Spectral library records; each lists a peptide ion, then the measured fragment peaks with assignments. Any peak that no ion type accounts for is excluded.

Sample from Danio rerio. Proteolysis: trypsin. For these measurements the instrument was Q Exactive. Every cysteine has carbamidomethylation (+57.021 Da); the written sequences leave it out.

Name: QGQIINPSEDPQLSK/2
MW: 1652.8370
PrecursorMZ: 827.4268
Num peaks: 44
129.102 10 y1-H2O
130.086 5 y1-NH3
147.113 6 y1
168.077 5 b2-H2O
169.060 6 b2-NH3
186.088 18 b2
201.123 4 int LS
214.154 6 int QI-CO
226.118 17 int PQ
228.134 5 int IN
234.144 13 y2
242.149 7 int QI
296.135 14 b3-H2O
297.119 75 b3-NH3
299.171 12 int GQI
314.145 61 b3
339.201 15 int PQL
341.146 5 int DPQ
347.228 14 y3
399.234 9 a4
409.219 13 b4-H2O
410.203 27 b4-NH3
412.256 4 int GQII
426.236 7 int PQLS
427.230 24 b4
429.161 13 int PSED
522.302 5 b5-H2O
523.288 6 b5-NH3
540.315 4 b5
554.329 5 y5-H2O
572.339 100 y5
636.346 8 b6-H2O
687.368 11 y6
816.405 5 y7
818.421 7 prec-H2O^2
903.444 6 y8
982.478 6 y9-H2O
1000.492 59 y9
1064.508 8 b10-H2O
1096.520 5 y10-H2O
1097.510 5 y10-NH3
1114.536 39 y10
1227.618 19 y11
1340.692 6 y12
Posterior probability: 0.99

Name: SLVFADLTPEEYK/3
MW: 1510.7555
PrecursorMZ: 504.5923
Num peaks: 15
120.081 100 immonium F
129.102 25 y1-H2O
130.086 8 y1-NH3
136.075 27 immonium Y
147.112 12 y1
173.128 32 a2
201.123 16 b2
300.191 4 b3
310.176 5 y2
334.138 6 int FAD
356.144 8 int PEE
421.207 4 y3-H2O
439.216 3 y3
457.190 3 int TPEE
665.312 12 y5
Posterior probability: 0.99

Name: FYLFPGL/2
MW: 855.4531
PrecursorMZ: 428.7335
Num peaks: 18
70.066 82 immonium P
86.097 100 immonium L/I
120.081 33 immonium F
127.087 2 int PG-CO
132.102 36 y1
136.076 15 immonium Y
155.081 10 int PG
189.123 10 y2
233.166 4 int LF-CO
245.128 6 int FP
249.160 2 int YL-CO
261.160 2 int LF
277.154 2 int YL
283.143 28 a2
286.175 17 y3
302.148 8 int FPG
311.138 47 b2
424.222 15 b3
Posterior probability: 0.95

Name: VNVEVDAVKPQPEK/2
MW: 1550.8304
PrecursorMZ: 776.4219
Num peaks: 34
129.102 16 y1-H2O
130.086 3 y1-NH3
147.113 12 y1
186.123 14 a2
197.092 11 b2-NH3
199.108 3 int PE-CO
201.123 10 int VE-CO
214.118 100 b2
226.118 12 int PQ
227.102 9 int PE
229.118 19 int VE
258.145 3 y2-H2O
286.139 3 int VDA
313.186 28 b3
328.186 6 int VEV
343.161 13 int NVE
354.212 3 int KPQ
355.199 3 y3-H2O
373.207 48 y3
385.209 3 int VDAV
414.233 6 a4
415.184 7 int EVDA
425.202 3 b4-NH3
442.229 18 b4
580.309 6 y5-H2O
598.319 55 y5
669.862 5 y12^2
726.412 18 y6
825.481 7 y7
1011.549 30 y9
1110.612 22 y10
1221.648 6 y11-H2O
1239.659 21 y11
1338.722 8 y12
Posterior probability: 0.99

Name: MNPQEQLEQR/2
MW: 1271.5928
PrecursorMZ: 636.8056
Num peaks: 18
101.071 98 immonium Q
102.055 67 immonium E
104.053 84 immonium M
158.092 18 y1-NH3
175.119 84 y1
229.064 24 b2-NH3
246.090 34 b2
303.176 53 y2
355.160 21 int PQE
432.216 23 y3
505.749 35 y8-NH3^2
514.263 83 y8^2
545.306 22 y4
673.364 39 y5
802.401 83 y6
913.438 19 y7-NH3
930.461 46 y7
1027.513 100 y8
Posterior probability: 0.99

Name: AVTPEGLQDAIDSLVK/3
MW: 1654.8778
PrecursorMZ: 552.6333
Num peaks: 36
129.102 17 y1-H2O
130.086 16 y1-NH3
143.118 100 a2
147.113 33 y1
159.077 5 int EG-CO
171.113 75 b2
173.128 6 int VT-CO
187.071 6 int EG
199.108 29 int TP
201.123 20 int VT
227.103 20 int PE
229.118 6 int ID
229.155 32 y2-NH3
244.092 6 int QD
246.180 27 y2
272.159 22 b3
284.124 42 int PEG
298.140 23 int IDS-H2O
300.155 5 int EGL
316.150 15 int IDS
359.264 5 y3
369.212 14 b4
385.171 7 int TPEG
397.209 12 int PEGL
446.297 30 y4
480.246 7 b5-H2O
498.254 14 b5
537.266 6 b6-H2O
555.276 17 b6
561.324 55 y5
640.294 16 int PEGLQD
650.353 13 b7-H2O
674.406 34 y6
745.443 22 y7
860.472 39 y8
1158.641 12 y11
Posterior probability: 0.99